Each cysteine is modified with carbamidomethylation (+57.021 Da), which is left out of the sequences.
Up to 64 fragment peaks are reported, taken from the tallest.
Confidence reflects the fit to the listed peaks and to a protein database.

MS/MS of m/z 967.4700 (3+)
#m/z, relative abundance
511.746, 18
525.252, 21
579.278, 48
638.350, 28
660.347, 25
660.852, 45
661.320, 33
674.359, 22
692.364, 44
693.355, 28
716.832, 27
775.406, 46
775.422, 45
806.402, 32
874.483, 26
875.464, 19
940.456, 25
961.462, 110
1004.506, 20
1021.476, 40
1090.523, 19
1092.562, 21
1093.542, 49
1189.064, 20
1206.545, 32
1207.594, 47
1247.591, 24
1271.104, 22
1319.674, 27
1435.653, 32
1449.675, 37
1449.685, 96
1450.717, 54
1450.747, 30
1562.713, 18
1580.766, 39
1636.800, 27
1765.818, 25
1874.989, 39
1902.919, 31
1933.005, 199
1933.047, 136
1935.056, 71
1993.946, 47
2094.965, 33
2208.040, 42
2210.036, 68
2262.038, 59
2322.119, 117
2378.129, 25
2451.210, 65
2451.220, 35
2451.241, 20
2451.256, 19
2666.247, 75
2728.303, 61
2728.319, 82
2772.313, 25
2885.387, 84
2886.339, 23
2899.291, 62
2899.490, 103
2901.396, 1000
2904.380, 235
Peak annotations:
638.350: y5
775.406: y6 +H
874.483: y7 +V
1092.562: y9 +SM
1319.674: y11 +LN
660.347: y11 2+
1450.717: y12 +M
1636.800: y14 +GE
1765.818: y15 +E
1993.946: y17 +N(+0.98)L
2094.965: y18 +T
2322.119: y20 +IN
2728.303: y23 +YDK
579.278: b5
692.364: b6 +I
806.402: b7 +N
511.746: b9 2+ +TN(+0.98)
661.320: b12 2+ +LEG
1562.713: y13-NH3
674.359: b6-H2O
1247.591: b11-NH3
716.832: b13-H2O 2+
961.462: precursor-H2O 3+
Match: TAYDKINTN(+0.98)LEGEMLNSMVHLYQSK - high / TAYDKINTNLEGEMLNSMVHLYQSK at M+1 - very low
A deamidated peptide is hard to tell from a heavier isotope of the unmodified one.
Modifications: deamidation on N9
Explained intensity: 22%
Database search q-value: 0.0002
Neutral mass: 2899.388 Da
Residues the ladder does not order: T1-A2, Y3-K5, L15-N16, S17-M18, L21-K25

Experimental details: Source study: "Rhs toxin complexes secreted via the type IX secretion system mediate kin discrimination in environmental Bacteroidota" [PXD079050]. The origin of the sample is Chryseobacterium nematophagum. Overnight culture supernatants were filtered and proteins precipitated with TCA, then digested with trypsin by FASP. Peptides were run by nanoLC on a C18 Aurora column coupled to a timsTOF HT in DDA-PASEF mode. Recorded for this sample: material: culture supernatant (secreted proteins); time: overnight culture; extract: TCA precipitation. Digestion protease: trypsin. The instrument was timsTOF HT.